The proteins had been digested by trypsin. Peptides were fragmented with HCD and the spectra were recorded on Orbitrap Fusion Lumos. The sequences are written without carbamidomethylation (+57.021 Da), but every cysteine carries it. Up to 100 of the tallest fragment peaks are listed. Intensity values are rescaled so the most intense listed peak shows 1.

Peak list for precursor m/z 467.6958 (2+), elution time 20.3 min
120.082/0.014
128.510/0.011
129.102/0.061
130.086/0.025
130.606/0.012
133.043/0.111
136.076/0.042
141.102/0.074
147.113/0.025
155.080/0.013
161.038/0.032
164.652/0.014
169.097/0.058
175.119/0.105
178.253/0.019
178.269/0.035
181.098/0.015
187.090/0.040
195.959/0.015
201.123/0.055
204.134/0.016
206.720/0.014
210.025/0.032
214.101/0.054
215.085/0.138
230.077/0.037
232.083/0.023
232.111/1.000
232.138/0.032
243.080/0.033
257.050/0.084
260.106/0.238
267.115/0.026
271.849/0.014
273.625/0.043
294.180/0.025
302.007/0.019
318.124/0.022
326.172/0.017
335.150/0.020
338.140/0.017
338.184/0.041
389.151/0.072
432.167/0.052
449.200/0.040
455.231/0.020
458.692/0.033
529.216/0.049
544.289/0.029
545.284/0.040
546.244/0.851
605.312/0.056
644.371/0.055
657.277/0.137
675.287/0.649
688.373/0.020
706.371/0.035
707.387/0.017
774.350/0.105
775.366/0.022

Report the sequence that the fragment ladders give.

The 2+ precursor at m/z 467.6958 corresponds to a neutral mass of 933.377 Da.

y fragments, read from the C-terminus, starting with one water and one proton (19.018):
y1 175.119: +156.101 = R
y2 335.150: +160.031 = C(+57.02)
y3 449.200: +114.050 = N
y4 546.244: +97.044 = P
y5 675.287: +129.043 = E
y6 774.350: +99.063 = V
MH+ exceeds the last y ion by 160.03, corresponding to C(+57.02)

b ions, from the N-terminus, starting at a proton (1.007):
b2 260.106: +259.099 = a mass that would fit C(+57.02) + V, or M + Q
b3 389.151: +129.045 = E

The peptide assignment is CVEPNCR, for which the calculated mass is 933.380 Da.

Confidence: secure, 99%
Peak assignments: 175.119 is y1 | 335.150 is y2 | 449.200 is y3 | 546.244 is y4 | 273.625 is y4²⁺ | 675.287 is y5 | 774.350 is y6 | 260.106 is b2 | 389.151 is b3 | 318.124 is y2-NH3 | 432.167 is y3-NH3 | 529.216 is y4-NH3 | 657.277 is y5-H2O | 133.043 is a1 | 232.111 is a2 | 458.692 is parent-H2O²⁺ | 326.172 is int(VEP)